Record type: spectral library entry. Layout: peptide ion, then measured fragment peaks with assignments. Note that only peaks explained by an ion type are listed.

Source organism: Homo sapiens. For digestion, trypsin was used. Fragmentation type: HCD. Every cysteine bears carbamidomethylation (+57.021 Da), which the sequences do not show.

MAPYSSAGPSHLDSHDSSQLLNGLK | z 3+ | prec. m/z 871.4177
  104.053=16.7 M immonium
  110.072=6.4 H immonium
  129.103=19.5 y1-H2O
  130.087=5.7 y1-NH3
  136.076=24.7 Y immonium
  147.113=15.2 y1
  175.090=41.2 a2
  203.085=23.0 b2
  233.129=73.5 int PY-CO
  261.124=48.6 int PY
  300.138=10.6 b3
  317.219=15.9 y3
  330.145=12.5 int PYS-H2O
  348.156=27.7 int PYS
  431.261=14.6 y4
  544.348=9.7 y5
  649.839=17.3 y12++
  804.059=100.0 y23+++
  924.467=30.2 y17++
  944.471=5.4 y18-NH3++
  952.977=58.4 y18++
  959.551=21.8 y9
  988.494=35.9 y19++
  1032.007=38.2 y20++
  1066.520=11.6 y21-H2O++
  1067.014=19.2 y21-NH3++
  1074.580=12.6 y10
  1075.526=89.5 y21++
  1157.058=26.6 y22++
  1157.564=41.3 y22++ isotope
  1205.587=34.3 y23++
  1298.662=11.2 y12
  1413.690=10.5 y13
Probability correct: 0.99